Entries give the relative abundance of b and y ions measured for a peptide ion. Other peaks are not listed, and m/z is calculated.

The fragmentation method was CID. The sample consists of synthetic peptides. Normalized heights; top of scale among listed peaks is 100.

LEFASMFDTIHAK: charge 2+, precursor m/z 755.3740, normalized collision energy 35
218.150	2	y_2
243.134	12	b_2
355.209	15	y_3
390.202	17	b_3
416.222	2	y_7++
461.239	11	b_4
468.293	8	y_4
481.742	2	y_8++
525.258	11	y_9++
548.271	9	b_5
560.776	7	y_10++
569.341	30	y_5
634.311	98	y_11++
646.803	1	b_11++
679.312	16	b_6
682.321	2	b_12++
684.367	42	y_6
698.832	17	y_12++
826.380	6	b_7
831.436	94	y_7
941.407	15	b_8
962.476	60	y_8
1042.455	5	b_9
1049.508	100	y_9
1120.546	42	y_10
1155.539	6	b_10
1267.614	37	y_11
1292.598	21	b_11
1363.635	10	b_12
1396.657	1	y_12

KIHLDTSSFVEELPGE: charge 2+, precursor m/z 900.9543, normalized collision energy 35
302.135	73	y_3
379.245	2	b_3
415.219	15	y_4
492.329	3	b_4
515.272	2	b_9++
544.261	4	y_5
564.806	2	b_10++
607.356	8	b_5
629.327	7	b_11++
673.304	7	y_6
693.849	41	b_12++
708.404	6	b_6
750.391	100	b_13++
772.372	11	y_7
780.365	12	y_14++
795.436	8	b_7
798.917	16	b_14++
827.428	64	b_15++
836.907	11	y_15++
882.468	10	b_8

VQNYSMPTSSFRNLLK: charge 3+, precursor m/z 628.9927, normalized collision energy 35
228.134	6	b_2
244.166	1	y_4++
260.197	1	y_2
342.177	2	b_3
373.281	1	y_3
395.750	1	y_6++
439.266	1	y_7++
487.324	1	y_4
505.241	2	b_4
533.306	1	y_9++
581.833	5	y_10++
592.273	1	b_5
643.425	1	y_5
647.353	3	y_11++
690.869	9	y_12++
699.827	1	b_12++
723.313	1	b_6
772.401	14	y_13++
790.493	1	y_6
813.391	1	b_14++
829.422	100	y_14++
869.933	1	b_15++
877.525	1	y_7
893.451	2	y_15++
964.557	1	y_8
1008.445	1	b_9
1065.605	1	y_9
1095.478	1	b_10
1162.658	1	y_10
1242.546	1	b_11
1293.698	1	y_11
1380.730	1	y_12
1398.647	1	b_12
1512.690	1	b_13

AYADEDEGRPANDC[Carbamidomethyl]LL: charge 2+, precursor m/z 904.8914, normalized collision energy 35
306.145	2	b_3
405.217	3	y_3
421.172	2	b_4
479.742	4	y_8++
504.207	1	b_9++
508.253	2	y_9++
520.244	6	y_4
550.214	5	b_5
572.774	4	y_10++
588.252	9	b_11++
630.288	21	y_11++
634.286	12	y_5
645.273	4	b_12++
665.241	6	b_6
694.809	4	y_12++
705.324	6	y_6
752.323	11	y_13++
782.802	29	b_14++
787.841	10	y_14++
794.284	21	b_7
802.376	100	y_7
839.344	89	b_15++
851.305	16	b_8
869.373	26	y_15++
958.477	9	y_8
1007.406	94	b_9
1015.499	19	y_9
1104.459	1	b_10
1144.542	11	y_10
1175.496	21	b_11
1259.568	13	y_11
1289.539	18	b_12
1388.611	6	y_12
1404.566	7	b_13
1503.638	4	y_13
1564.597	3	b_14
1574.675	3	y_14

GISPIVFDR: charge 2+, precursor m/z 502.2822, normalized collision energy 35
171.113	10	b_2
175.119	1	y_1
258.145	21	b_3
290.146	4	y_2
325.187	1	y_5++
355.198	1	b_4
373.713	57	y_6++
417.229	100	y_7++
437.214	11	y_3
468.282	3	b_5
473.771	1	y_8++
536.283	7	y_4
567.350	9	b_6
649.367	2	y_5
714.419	4	b_7
746.420	56	y_6
829.445	1	b_8
833.452	48	y_7

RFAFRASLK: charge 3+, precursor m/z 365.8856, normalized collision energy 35
147.113	9	y_1
174.118	1	y_3++
188.111	1	b_3++
209.637	1	y_4++
260.197	1	y_2
304.177	1	b_2
339.695	5	b_5++
361.221	1	y_6++
375.214	4	b_3
396.740	1	y_7++
418.730	24	b_7++
470.274	2	y_8++
475.272	100	b_8++
522.282	1	b_4
574.367	1	y_5
678.383	1	b_5
721.436	1	y_6
792.473	1	y_7
836.453	1	b_7
939.541	1	y_8

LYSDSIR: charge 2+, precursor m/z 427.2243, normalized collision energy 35
175.119	1	y_1
277.155	36	b_2
288.203	1	y_2
289.151	1	y_5++
364.187	3	b_3
370.682	1	y_6++
375.235	2	y_3
479.214	1	b_4
490.262	4	y_4
566.246	1	b_5
577.294	100	y_5
679.330	1	b_6
740.357	6	y_6

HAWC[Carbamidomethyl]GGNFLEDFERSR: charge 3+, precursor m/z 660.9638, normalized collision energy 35
198.095	1	b_3++
209.103	7	b_2
262.151	1	y_2
274.151	1	y_4++
278.110	1	b_4++
347.685	6	y_5++
392.153	1	b_7++
395.183	2	b_3
405.199	2	y_6++
418.252	1	y_3
465.687	1	b_8++
469.720	1	y_7++
526.262	1	y_8++
547.295	1	y_4
555.213	1	b_4
599.796	1	y_9++
612.235	1	b_5
644.264	2	b_11++
669.256	1	b_6
685.328	2	y_11++
694.363	3	y_5
713.839	8	y_12++
782.320	1	b_13++
783.299	1	b_7
793.854	25	y_13++
809.390	1	y_6
860.370	1	b_14++
886.894	100	y_14++
903.886	1	b_15++
922.413	35	y_15++
930.368	1	b_8
938.433	1	y_7
1043.452	1	b_9
1051.517	1	y_8
1172.494	1	b_10
1198.585	1	y_9
1287.521	1	b_11
1369.650	1	y_11
1426.671	1	y_12
1563.632	1	b_13

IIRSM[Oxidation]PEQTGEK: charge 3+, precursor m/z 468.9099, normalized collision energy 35
138.581	1	y_2++
147.113	1	y_1
227.175	17	b_2
276.155	1	y_2
281.645	1	y_5++
309.176	25	b_5++
333.177	8	y_3
357.702	2	b_6++
383.277	6	b_3
394.693	55	y_7++
422.223	56	b_7++
434.225	14	y_4
486.253	8	b_8++
511.727	3	y_9++
536.776	6	b_9++
562.283	38	y_5
565.287	1	b_10++
589.777	100	y_10++
617.344	39	b_5
629.808	6	b_11++
646.319	47	y_11++
691.326	3	y_6
788.378	32	y_7
843.439	2	b_7
935.414	1	y_8
971.498	1	b_8
1022.446	1	y_9